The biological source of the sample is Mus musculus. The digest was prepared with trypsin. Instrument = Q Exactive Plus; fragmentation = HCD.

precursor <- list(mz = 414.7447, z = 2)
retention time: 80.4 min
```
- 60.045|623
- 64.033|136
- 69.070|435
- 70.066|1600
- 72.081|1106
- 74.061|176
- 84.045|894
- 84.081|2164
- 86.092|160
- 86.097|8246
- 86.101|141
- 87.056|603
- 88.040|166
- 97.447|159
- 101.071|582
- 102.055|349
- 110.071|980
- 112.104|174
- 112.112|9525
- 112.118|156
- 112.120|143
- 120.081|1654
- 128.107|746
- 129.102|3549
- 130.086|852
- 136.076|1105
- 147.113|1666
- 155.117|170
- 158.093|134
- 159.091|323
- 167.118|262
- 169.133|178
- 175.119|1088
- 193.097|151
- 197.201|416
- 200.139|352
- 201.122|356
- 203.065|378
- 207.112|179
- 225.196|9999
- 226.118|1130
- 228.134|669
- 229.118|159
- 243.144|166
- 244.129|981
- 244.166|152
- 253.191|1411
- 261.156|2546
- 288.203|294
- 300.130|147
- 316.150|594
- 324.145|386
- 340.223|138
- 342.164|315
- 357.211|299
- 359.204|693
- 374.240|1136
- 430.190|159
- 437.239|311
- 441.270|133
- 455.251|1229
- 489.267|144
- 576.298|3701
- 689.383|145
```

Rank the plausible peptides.
(+26)-LISDINK [90%]

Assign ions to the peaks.
60.045 [imm(S)] | 84.081 [imm(K-17)] | 86.097 [imm(L/I)] | 87.056 [imm(N)] | 88.040 [imm(D)] | 112.112 [a1] | 129.102 [y1-18] | 130.086 [y1-17] | 147.113 [y1] | 200.139 [internal IN-28] | 201.122 [internal IS] | 203.065 [internal SD] | 225.196 [a2] | 228.134 [internal IN] | 229.118 [internal DI] | 243.144 [y2-18] | 244.129 [y2-17] | 253.191 [b2] | 261.156 [y2] | 316.150 [internal ISD] | 340.223 [b3] | 357.211 [y3-17] | 374.240 [y3] | 430.190 [internal SDIN] | 437.239 [b4-18] | 455.251 [b4] | 489.267 [y4] | 576.298 [y5] | 689.383 [y6]

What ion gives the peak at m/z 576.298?
m/z 576.298 is identified as y5, representing the last 5 residues (SDINK), charge 1+.

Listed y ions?
y1, y2, y3, y4, y5 and y6.

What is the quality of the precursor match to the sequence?
Referenced to the computed m/z of 414.7449, the error is -0.5 ppm.